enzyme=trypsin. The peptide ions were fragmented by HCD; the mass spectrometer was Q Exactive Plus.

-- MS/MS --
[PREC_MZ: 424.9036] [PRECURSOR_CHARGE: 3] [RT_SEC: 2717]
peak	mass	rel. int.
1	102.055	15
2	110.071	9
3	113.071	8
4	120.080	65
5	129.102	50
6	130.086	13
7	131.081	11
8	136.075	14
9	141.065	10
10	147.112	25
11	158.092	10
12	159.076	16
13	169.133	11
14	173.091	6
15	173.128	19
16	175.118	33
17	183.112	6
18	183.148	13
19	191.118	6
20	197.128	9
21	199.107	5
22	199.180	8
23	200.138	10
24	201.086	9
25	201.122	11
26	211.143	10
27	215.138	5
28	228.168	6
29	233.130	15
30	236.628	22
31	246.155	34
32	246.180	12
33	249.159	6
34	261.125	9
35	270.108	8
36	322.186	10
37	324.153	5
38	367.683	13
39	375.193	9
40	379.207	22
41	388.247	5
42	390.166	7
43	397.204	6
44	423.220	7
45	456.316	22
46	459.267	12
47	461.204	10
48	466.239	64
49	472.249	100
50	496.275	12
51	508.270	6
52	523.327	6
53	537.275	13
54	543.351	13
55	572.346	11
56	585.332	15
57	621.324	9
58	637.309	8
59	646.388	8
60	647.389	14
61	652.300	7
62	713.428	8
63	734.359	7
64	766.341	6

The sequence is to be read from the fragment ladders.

The precursor ion (m/z 424.9036, charge 3+) has a neutral mass of 1271.689 Da.

In the y series, reading runs from the C-terminus and begins at water plus a proton (19.018):
y1 175.118: +156.100 = R
y2 246.155: +71.037 = A
y3 375.193: +129.038 = E
y4 472.249: +97.056 = P
y5 585.332: +113.083 = L/I
y6 713.428: +128.096 = K
From the final y ion to the whole peptide (MH+): 559.27 = a gap of unknown composition

b-ion series, N-terminus onward, starting at 1.007 (a proton):
b2 261.125: +260.118 = possibly L/I + M(+15.99), or P + Y (order not shown)
b3 390.166: +129.041 = E
b4 461.204: +71.038 = A

Joining the ladders at b 461.204 and y 713.428: 99.07 = V

These singly charged ions give only part of the sequence: <260.118>EAVKLPEAR. L is written for L/I.

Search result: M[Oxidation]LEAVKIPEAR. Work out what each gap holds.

M[Oxidation]L weighs 260.119, for the gap of 260.118.
Calculated mass 1271.691 Da; observed 1271.689 Da.

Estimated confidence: very high, 99%
Identified fragments: 472.249 y4 | 246.155 y2 | 175.118 y1 | 236.628 y4^2 | 102.055 Imm-E | 585.332 y5 | 233.130 a2 | 496.275 b5-64 | 461.204 b4 | 158.092 y1-17 | 261.125 b2 | 375.193 y3 | 197.128 b2-64 | 713.428 y6 | 390.166 b3 | 397.204 b4-64